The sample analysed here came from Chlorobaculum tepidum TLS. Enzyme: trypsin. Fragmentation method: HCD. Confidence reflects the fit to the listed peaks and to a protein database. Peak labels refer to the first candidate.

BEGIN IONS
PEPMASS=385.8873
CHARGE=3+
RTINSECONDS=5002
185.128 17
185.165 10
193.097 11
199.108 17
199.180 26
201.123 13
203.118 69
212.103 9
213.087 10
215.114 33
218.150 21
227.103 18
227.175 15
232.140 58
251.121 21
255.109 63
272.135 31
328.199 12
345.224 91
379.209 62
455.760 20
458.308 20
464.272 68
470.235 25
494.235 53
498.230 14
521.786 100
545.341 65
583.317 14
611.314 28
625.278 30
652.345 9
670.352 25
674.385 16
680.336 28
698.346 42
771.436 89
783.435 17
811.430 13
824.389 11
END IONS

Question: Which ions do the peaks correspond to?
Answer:
- y2, 232.140
- y3, 345.224
- y4, 458.308
- y5, 545.341
- y6, 674.385
- y7, 771.436
- y8^2+, 464.272
- y9^2+, 521.786
- b5, 611.314
- b6, 698.346
- b7, 811.430
- y2-NH3, 215.114
- y3-NH3, 328.199
- y8-NH3^2+, 455.760
- b6-H2O, 680.336
- a2, 201.123
- a5, 583.317
- a6, 670.352
- a7, 783.435
- PE-CO internal, 199.108
- LL-CO internal, 199.180
- PE internal, 227.103
- LL internal, 227.175
- DR internal, 272.135
- RPES internal, 470.235
- DRPE internal, 498.230

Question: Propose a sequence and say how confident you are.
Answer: IDRPESLLGR
How sure: very high
Runners-up: none